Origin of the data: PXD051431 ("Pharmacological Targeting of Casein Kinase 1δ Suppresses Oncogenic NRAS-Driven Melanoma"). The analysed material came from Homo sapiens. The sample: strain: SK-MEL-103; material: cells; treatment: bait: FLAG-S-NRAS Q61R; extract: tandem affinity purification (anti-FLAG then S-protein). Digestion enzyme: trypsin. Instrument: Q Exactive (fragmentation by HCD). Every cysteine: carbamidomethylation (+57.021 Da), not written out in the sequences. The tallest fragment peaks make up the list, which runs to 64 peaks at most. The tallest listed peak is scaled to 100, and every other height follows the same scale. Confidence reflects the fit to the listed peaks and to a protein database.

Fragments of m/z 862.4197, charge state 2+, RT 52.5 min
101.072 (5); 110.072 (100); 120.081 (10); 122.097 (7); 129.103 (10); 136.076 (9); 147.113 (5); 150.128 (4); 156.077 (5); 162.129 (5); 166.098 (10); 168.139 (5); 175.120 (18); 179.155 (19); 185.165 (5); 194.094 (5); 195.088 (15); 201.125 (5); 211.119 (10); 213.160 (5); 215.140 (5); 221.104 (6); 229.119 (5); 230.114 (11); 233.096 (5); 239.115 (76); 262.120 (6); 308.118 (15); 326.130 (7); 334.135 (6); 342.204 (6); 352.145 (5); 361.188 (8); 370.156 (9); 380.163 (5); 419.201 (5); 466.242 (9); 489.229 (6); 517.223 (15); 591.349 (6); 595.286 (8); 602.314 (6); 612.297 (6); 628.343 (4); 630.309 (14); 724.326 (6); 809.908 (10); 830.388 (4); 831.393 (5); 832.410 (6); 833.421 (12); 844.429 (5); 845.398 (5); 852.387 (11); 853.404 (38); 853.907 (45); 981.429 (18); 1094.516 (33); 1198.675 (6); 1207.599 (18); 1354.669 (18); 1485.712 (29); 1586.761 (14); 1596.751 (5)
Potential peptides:
1. HTMFILEQEEYQR [confident, 99%]
PTMs: none | Chemical formula: C76H114N20O24S | Calculated monoisotopic mass: 1722.8036 Da | Error: +12.3 ppm | Bond coverage: 11 of 12 | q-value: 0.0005 | Order not shown by the fragments: Y11-Q12
Labelled peaks:
101.072 (5) "imm. Q"; 110.072 (100) "imm. H"; 120.081 (10) "imm. F"; 122.097 (7) "?"; 129.103 (10) "?"; 136.076 (9) "imm. Y"; 147.113 (5) "?"; 150.128 (4) "?"; 156.077 (5) "?"; 162.129 (5) "?"; 166.098 (10) "?"; 168.139 (5) "?"; 175.120 (18) "y1"; 179.155 (19) "?"; 185.165 (5) "?"; 194.094 (5) "?"; 195.088 (15) "?"; 201.125 (5) "?"; 211.119 (10) "a2"; 213.160 (5) "?"; 215.140 (5) "?"; 221.104 (6) "b2-H2O"; 229.119 (5) "?"; 230.114 (11) "?"; 233.096 (5) "internal TM"; 239.115 (76) "b2"; 262.120 (6) "?"; 308.118 (15) "?"; 326.130 (7) "?"; 334.135 (6) "?"; 342.204 (6) "?"; 352.145 (5) "b3-H2O"; 361.188 (8) "?"; 370.156 (9) "b3"; 380.163 (5) "internal TMF"; 419.201 (5) "?"; 466.242 (9) "y3"; 489.229 (6) "a4"; 517.223 (15) "b4"; 591.349 (6) "?"; 595.286 (8) "y4"; 602.314 (6) "a5"; 612.297 (6) "b5-H2O"; 628.343 (4) "?"; 630.309 (14) "b5"; 724.326 (6) "y5"; 809.908 (10) "?"; 830.388 (4) "?"; 831.393 (5) "?"; 832.410 (6) "?"; 833.421 (12) "?"; 844.429 (5) "?"; 845.398 (5) "?"; 852.387 (11) "y6"; 853.404 (38) "parent-H2O^2"; 853.907 (45) "parent-NH3^2"; 981.429 (18) "y7"; 1094.516 (33) "y8"; 1198.675 (6) "?"; 1207.599 (18) "y9"; 1354.669 (18) "y10"; 1485.712 (29) "y11"; 1586.761 (14) "y12"; 1596.751 (5) "?"